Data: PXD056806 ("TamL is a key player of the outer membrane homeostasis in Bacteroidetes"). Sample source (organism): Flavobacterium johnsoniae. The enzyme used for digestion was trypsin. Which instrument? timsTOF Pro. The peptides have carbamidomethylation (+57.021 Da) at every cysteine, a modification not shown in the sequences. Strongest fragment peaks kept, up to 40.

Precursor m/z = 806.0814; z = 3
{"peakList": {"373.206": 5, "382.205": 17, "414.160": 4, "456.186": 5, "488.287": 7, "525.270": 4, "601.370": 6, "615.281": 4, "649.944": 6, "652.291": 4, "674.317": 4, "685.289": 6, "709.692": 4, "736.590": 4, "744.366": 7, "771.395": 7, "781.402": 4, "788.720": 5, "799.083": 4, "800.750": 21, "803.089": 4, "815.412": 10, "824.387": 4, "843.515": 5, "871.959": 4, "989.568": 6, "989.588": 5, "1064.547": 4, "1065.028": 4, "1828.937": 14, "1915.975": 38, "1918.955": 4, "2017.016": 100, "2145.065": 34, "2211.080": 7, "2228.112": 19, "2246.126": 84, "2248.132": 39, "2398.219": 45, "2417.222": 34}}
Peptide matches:
  GITQTSSINSHDWFGALINLNK 90%
Precursor mass error: +1.7 ppm; Bonds covered: 8 of 21; Protein match: TonB-dependent Receptor Plug Domain (SAMN05444388_10978, A0A1M5S0F2); Organism: Flavobacterium johnsoniae; Precursor neutral mass: 2415.222 Da; Residues the ladder does not order: G1-I2, S7-W13, F14-L17, N19-K22
Ions assigned:
ion	m/z
b4-H2O	382.205
y4	488.287
y5	601.370
b8-NH3	771.395
y9	989.568
y19-NH3++	1064.547
y16	1828.937
y17	1915.975
y18	2017.016
y19	2145.065
y20-H2O	2228.112
y20	2246.126